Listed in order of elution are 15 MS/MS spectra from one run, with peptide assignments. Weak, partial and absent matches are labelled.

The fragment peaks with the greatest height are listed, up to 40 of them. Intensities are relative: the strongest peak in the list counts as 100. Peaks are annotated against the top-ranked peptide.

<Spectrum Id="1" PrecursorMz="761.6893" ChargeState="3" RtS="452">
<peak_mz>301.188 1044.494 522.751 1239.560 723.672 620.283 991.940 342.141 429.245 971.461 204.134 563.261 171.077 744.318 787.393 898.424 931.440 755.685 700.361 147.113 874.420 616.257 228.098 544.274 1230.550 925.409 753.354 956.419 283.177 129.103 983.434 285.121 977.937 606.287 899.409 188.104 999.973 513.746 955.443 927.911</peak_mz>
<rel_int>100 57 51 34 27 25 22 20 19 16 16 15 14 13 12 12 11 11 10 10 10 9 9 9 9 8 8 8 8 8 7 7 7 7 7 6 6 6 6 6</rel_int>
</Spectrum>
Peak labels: 147.11 is y1 +K, 204.13 is y2 +G, 301.19 is y3 +P, 429.25 is y5 +GA, 544.27 is y6 +D, 700.36 is y8 +GV, 787.39 is y9 +S, 874.42 is y10 +S, 931.44 is y11 +G, 1044.49 is y12 +P(ox), 522.75 is y12 2+, 1230.55 is y14 +GE, 971.46 is y21 2+, 999.97 is y22 2+ +G, 723.67 is y24 3+ +P(ox)G, 228.10 is b3 +GGP(ox), 285.12 is b4 +G, 342.14 is b5 +G, 753.35 is b9, 925.41 is b11 +GD, 1239.56 is b14 +KGE, 620.28 is b14 2+, 927.91 is b21 2+, 956.42 is b22 2+ +G, 991.94 is b23 2+ +A, 129.10 is y1-H2O, 283.18 is y3-H2O, 513.75 is y12-H2O 2+, 983.43 is b23-NH3 2+, 755.69 is parent-H2O 3+, 171.08 is GP(ox) internal
Candidate peptides:
1) GGP(ox)GGP(ox)GP(ox)KGDKGEP(ox)GSSGVDGAPGK (leaning, 70%)
Measured neutral mass: 2282.046 Da

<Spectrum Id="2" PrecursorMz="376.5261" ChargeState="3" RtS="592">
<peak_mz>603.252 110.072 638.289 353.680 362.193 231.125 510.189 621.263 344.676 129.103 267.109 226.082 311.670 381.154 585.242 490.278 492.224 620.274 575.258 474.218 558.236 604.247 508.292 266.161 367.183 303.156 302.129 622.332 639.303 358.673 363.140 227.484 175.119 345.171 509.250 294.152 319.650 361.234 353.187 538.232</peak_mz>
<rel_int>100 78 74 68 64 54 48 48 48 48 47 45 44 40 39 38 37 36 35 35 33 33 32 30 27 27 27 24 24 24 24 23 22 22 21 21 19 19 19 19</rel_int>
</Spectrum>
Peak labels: 175.12 is y1 +R, 490.28 is y4 +MAL, 367.18 is y6 2+ +NE, 266.16 is b2 +KH, 509.25 is b4 +EN, 638.29 is b5 +E, 319.65 is b5 2+, 358.67 is y6-NH3 2+, 492.22 is b4-NH3, 620.27 is b5-H2O, 621.26 is b5-NH3, 363.14 is HEN-H2O internal, 381.15 is HEN internal, 110.07 is immonium H
Candidate peptides:
1) KHENEMALR (confident, 98%)
Calculated monoisotopic mass: 1126.5553 Da
Organism: Bos taurus
Measured neutral mass: 1126.556 Da
Termini: one end was not made by the enzyme

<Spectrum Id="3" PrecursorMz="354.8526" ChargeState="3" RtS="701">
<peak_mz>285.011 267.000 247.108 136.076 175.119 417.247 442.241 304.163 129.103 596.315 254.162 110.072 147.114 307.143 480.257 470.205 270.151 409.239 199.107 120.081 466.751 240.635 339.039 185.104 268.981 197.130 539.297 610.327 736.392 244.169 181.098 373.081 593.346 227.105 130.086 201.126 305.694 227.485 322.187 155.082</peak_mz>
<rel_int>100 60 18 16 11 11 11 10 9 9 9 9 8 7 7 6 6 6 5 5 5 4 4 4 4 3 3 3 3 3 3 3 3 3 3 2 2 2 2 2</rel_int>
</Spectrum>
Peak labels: 147.11 is y1 +K, 307.14 is y2 +C(cam), 470.21 is y3 +Y, 254.16 is b2 +PR, 480.26 is b4 +PE, 240.64 is b4 2+, 593.35 is b5 +L, 129.10 is y1-H2O, 130.09 is y1-NH3, 136.08 is immonium Y
Candidate peptides:
1) PRPELYC(cam)K (fairly confident, 85%)
Calculated monoisotopic mass: 1061.5328 Da
Organism: Bos taurus
Measured neutral mass: 1061.536 Da

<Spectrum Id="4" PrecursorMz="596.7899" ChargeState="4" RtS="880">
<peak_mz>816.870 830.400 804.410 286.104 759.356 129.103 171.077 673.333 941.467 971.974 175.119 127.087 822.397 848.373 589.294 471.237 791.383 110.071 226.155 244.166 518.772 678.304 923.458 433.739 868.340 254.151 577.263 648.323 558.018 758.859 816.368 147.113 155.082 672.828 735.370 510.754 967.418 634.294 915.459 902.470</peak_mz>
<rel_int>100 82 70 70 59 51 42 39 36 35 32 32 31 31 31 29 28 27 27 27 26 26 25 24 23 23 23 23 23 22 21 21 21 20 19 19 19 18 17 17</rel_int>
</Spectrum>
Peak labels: 175.12 is y1 +R, 848.37 is y7, 830.40 is y15 2+, 915.46 is y17 2+ +GL, 971.97 is y18 2+ +P(ox), 648.32 is y18 3+, 129.10 is a2, 286.10 is P(ox)GD internal
Candidate peptides:
1) GVP(ox)GDP(ox)GLP(ox)GRP(ox)GTTIGDEDEKR (doubtful, 35%)
Measured neutral mass: 2383.130 Da

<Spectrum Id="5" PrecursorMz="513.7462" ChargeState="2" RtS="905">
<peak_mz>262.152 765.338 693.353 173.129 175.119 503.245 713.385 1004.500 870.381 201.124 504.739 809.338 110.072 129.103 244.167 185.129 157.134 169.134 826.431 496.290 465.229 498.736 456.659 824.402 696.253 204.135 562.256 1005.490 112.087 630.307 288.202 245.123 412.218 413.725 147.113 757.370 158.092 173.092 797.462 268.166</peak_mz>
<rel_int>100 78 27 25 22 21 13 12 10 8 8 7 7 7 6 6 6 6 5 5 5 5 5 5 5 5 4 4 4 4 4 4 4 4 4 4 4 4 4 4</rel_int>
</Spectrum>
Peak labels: 175.12 is y1 +R, 262.15 is y2 +S, 562.26 is y5 +GQD, 201.12 is b2 +SL, 465.23 is b4 +LE(na), 765.34 is b7 +GQD, 158.09 is y1-NH3, 245.12 is y2-NH3, 696.25 is y6-NH3, 809.34 is y7-NH3, 173.13 is a2, 504.74 is parent-H2O 2+, 112.09 is immonium R-NH3
Candidate peptides:
1) SLLEGQDSR with a sodium ion in place of a proton (+21.982 Da) (unlocalised) (fairly confident, 90%)
Organism: Bos taurus
Measured neutral mass: 1025.478 Da

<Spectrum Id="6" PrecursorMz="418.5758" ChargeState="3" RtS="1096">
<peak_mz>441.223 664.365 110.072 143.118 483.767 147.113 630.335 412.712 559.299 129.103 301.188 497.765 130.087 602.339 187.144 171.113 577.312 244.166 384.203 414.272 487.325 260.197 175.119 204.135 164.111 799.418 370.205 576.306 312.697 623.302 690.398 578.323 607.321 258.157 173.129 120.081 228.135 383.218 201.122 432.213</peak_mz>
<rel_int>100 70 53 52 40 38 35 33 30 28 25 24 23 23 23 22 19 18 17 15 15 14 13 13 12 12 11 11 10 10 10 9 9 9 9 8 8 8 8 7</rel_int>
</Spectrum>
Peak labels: -
Candidate peptides: no confident match
Measured neutral mass: 1252.706 Da

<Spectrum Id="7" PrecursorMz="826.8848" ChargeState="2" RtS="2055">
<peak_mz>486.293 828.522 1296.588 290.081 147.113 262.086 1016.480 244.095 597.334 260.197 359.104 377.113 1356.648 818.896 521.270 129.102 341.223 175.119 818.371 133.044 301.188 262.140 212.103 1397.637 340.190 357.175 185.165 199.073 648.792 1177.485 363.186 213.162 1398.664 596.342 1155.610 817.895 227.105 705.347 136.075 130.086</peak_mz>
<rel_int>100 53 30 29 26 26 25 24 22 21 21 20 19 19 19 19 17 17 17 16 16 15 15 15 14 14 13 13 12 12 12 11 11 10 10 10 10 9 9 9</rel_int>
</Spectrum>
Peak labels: 147.11 is y1 +K, 262.14 is y2 +D, 363.19 is y3 +T, 1296.59 is y12, 648.79 is y12 2+, 705.35 is y13 2+ +L, 244.10 is b2 +QD, 357.18 is b3 +L, 1177.49 is b11, 129.10 is y1-H2O, 130.09 is y1-NH3, 818.37 is parent-NH3 2+
Candidate peptides:
1) QDLPNAMNAAEITDK + a sodium ion in place of a proton (+21.982 Da) (site open) (tentative, 40%)
Measured neutral mass: 1651.755 Da

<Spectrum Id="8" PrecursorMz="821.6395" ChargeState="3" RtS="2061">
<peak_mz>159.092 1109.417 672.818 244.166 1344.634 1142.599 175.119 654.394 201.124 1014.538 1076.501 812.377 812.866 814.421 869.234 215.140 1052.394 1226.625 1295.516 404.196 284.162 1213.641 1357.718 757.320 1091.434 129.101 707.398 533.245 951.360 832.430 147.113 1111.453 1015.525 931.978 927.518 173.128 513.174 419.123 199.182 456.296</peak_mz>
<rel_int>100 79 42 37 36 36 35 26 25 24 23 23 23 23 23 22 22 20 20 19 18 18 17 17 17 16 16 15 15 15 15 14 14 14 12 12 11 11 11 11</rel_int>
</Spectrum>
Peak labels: 147.11 is y1 +K, 244.17 is y2 +P, 404.20 is y3 +C(cam), 533.25 is y4 +E, 951.36 is y7 +EC(cam)E, 1052.39 is y8 +T, 1109.42 is y9 +G, 1295.52 is y10 +W, 869.23 is b7, 129.10 is y1-H2O, 1091.43 is y9-H2O, 419.12 is EC(cam)E internal, 159.09 is immonium W
Candidate peptides:
1) MDAC(cam)C(cam)C(cam)AVGAAWGTEC(cam)EEC(cam)PK picked at isotope +1 (fairly confident, 90%)
Calculated monoisotopic mass: 2460.8935 Da
Organism: Bos taurus
Measured neutral mass: 2461.897 Da (M+1 peak)

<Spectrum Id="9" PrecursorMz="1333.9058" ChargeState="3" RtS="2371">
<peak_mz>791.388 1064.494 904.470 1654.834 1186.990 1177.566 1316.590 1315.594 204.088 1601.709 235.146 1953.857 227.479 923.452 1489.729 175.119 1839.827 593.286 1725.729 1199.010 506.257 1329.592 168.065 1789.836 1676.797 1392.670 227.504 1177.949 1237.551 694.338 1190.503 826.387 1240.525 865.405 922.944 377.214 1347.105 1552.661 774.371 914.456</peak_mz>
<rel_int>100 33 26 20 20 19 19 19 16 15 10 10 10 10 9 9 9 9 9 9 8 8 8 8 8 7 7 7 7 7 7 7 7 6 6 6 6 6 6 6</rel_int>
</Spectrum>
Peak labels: 175.12 is y1 +R, 377.21 is y3 +TT, 506.26 is y4 +E, 593.29 is y5 +S, 694.34 is y6 +T, 791.39 is y7 +P, 904.47 is y8 +L, 1064.49 is y9 +C(cam), 1392.67 is y12 +SQL, 1199.01 is y21 2+, 1329.59 is b11, 1601.71 is b14 +GTN, 774.37 is y7-NH3, 1190.50 is y21-NH3 2+, 235.15 is a2
Candidate peptides:
1) VYDESIQLDHEGTNPC(cam)SVNN(deam)GDC(cam)SQLC(cam)LPTSETTR picked at isotope +2 (leaning, 70%)
2) VYDESIQLDHEGTNPC(cam)SVN(deam)NGDC(cam)SQLC(cam)LPTSETTR picked at isotope +2 (doubtful, 15%)
Organism: Bos taurus
Measured neutral mass: 3998.696 Da (M+2 peak)

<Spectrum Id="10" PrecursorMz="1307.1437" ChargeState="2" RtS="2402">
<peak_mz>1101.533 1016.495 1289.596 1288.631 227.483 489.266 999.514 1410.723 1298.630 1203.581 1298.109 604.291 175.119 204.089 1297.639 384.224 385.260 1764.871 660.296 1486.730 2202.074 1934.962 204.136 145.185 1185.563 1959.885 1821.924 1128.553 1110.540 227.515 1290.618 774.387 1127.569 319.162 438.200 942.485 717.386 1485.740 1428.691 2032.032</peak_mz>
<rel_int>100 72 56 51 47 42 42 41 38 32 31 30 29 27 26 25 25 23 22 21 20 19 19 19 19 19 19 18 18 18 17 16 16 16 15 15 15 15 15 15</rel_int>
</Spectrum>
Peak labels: 204.14 is y2 +GK, 319.16 is y3 +D, 489.27 is y5 +GL, 604.29 is y6 +D, 717.39 is y7 +L, 774.39 is y8 +G, 942.49 is y10 +PA, 999.51 is y11 +G, 1127.57 is y12 +Q, 1410.72 is y15 +P(ox)GI, 1764.87 is y19, 1821.92 is y20 +G, 1934.96 is y21 +P(ox), 2032.03 is y22 +P, 1016.50 is y22 2+, 2202.07 is y24 +P(ox)G, 1101.53 is y24 2+, 1203.58 is b14, 1486.73 is b17 +P(ox)GI, 1110.54 is y12-NH3, 1185.56 is b14-H2O, 1298.63 is parent-NH3 2+, 438.20 is P(ox)GPP(ox)G internal
Candidate peptides:
1) GPSGLP(ox)GPP(ox)GPP(ox)GSP(ox)GIQGPAGLDGLDGK (leaning, 65%)
Measured neutral mass: 2612.273 Da

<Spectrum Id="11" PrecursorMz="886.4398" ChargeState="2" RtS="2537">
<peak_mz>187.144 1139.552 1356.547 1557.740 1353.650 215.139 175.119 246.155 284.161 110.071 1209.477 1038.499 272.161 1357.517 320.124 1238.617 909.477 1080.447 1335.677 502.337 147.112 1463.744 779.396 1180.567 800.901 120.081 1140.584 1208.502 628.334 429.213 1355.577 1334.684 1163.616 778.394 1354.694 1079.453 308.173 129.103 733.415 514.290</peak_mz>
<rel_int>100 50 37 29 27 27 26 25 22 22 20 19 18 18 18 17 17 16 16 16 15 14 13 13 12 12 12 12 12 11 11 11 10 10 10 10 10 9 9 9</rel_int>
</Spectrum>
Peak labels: 147.11 is y1 +K, 129.10 is y1-H2O, 120.08 is immonium F
Candidate peptides:
1) AALGAGDAQQYTQAMFK picked at isotope +1 (tentative, 55%)
Measured neutral mass: 1770.865 Da (M+1 peak)

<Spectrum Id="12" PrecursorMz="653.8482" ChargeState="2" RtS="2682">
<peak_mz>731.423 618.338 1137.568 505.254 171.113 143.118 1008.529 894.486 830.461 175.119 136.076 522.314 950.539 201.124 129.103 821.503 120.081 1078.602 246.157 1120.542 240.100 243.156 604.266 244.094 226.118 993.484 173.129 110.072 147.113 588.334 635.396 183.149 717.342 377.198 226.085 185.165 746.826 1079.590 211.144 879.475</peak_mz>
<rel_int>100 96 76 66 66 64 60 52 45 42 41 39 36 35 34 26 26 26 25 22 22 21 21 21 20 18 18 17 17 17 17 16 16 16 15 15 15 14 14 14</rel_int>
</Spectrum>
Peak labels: 175.12 is y1 +R, 522.31 is y4 +PHL, 635.40 is y5 +L, 821.50 is y7 +SV, 950.54 is y8 +E, 1078.60 is y9 +Q, 588.33 is y10 2+ +P, 110.07 is immonium H
Candidate peptides:
1) MPQESVLPHLR (confident, 99%)
Calculated monoisotopic mass: 1305.6863 Da
Organism: Bos taurus
Measured neutral mass: 1305.682 Da
Termini: one end was not made by the enzyme

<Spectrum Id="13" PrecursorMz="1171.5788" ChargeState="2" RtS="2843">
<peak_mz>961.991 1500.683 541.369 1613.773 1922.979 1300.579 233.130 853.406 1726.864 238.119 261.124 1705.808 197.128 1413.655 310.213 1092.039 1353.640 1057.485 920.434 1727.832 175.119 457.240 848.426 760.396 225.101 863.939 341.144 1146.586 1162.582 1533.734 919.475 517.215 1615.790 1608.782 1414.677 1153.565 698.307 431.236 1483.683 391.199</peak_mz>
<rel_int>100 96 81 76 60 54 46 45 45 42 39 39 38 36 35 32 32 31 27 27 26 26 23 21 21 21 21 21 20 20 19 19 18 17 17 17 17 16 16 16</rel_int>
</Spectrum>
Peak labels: 175.12 is y1 +R, 431.24 is y3 +QQ, 760.40 is y6 +SLE, 920.43 is y7 +C(cam), 1057.49 is y8 +H, 1300.58 is y10 +EN, 1413.66 is y11 +L, 1500.68 is y12 +S, 1613.77 is y13 +L, 1726.86 is y14 +I, 863.94 is y14 2+, 1922.98 is y16 +PV, 961.99 is y16 2+, 238.12 is b3-H2O, 1162.58 is parent-NH3 2+, 197.13 is PV internal, 233.13 is PY-CO internal, 261.12 is PY internal, 310.21 is PVI internal
Candidate peptides:
1) ASPYPVILSLENHC(cam)SLEQQR picked at isotope +1 (confident, 99%)
Calculated monoisotopic mass: 2340.1532 Da
Organism: Bos taurus
Measured neutral mass: 2341.143 Da (M+1 peak)

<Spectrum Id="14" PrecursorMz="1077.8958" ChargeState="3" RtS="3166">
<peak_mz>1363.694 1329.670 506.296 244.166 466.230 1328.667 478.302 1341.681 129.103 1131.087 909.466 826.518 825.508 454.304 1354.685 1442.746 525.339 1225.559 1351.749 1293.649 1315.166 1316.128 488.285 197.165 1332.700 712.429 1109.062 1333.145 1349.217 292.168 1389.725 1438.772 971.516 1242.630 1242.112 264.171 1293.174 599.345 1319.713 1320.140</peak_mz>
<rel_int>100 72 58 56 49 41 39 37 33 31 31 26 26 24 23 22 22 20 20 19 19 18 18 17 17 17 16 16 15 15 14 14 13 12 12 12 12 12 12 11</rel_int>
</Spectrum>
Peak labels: -
Candidate peptides: no reliable match
Measured neutral mass: 3230.666 Da

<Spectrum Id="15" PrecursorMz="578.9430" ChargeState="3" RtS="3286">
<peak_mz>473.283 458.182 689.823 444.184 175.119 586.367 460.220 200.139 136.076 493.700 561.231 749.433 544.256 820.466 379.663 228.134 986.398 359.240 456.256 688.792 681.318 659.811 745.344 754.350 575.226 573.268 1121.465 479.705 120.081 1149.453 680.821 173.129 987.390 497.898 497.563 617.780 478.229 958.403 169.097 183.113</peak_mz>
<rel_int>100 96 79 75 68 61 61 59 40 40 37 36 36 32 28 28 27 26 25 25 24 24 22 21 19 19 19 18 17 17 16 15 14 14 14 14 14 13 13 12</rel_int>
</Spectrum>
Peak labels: 175.12 is y1 +R, 359.24 is y3 +AL, 473.28 is y4 +N, 586.37 is y5 +I, 749.43 is y6 +Y, 820.47 is y7 +A, 689.82 is y11 2+, 460.22 is y11 3+, 754.35 is y12 2+ +E, 228.13 is b2 +NL, 986.40 is b8, 1149.45 is b9 +Y, 456.26 is y4-NH3, 680.82 is y11-H2O 2+, 681.32 is y11-NH3 2+, 745.34 is y12-H2O 2+, 200.14 is a2, 958.40 is a8, 1121.47 is a9, 573.27 is parent-NH3 3+, 120.08 is immonium F, 136.08 is immonium Y
Candidate peptides:
1) NLEPFFEAYINALR with a calcium ion in place of two protons (+37.947 Da); the site is not settled (fairly confident, 90%)
Organism: Bos taurus
Measured neutral mass: 1733.807 Da

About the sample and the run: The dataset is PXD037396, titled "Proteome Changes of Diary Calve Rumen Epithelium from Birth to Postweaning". Sampled organism(s): Bos taurus. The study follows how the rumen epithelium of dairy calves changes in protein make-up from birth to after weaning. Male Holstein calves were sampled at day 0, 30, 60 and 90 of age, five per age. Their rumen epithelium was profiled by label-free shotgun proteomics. Conditions of this sample: strain: Holstein; material: rumen epithelium. The digest was prepared with trypsin. Acquisition details: instrument Q Exactive HF, fragmentation HCD.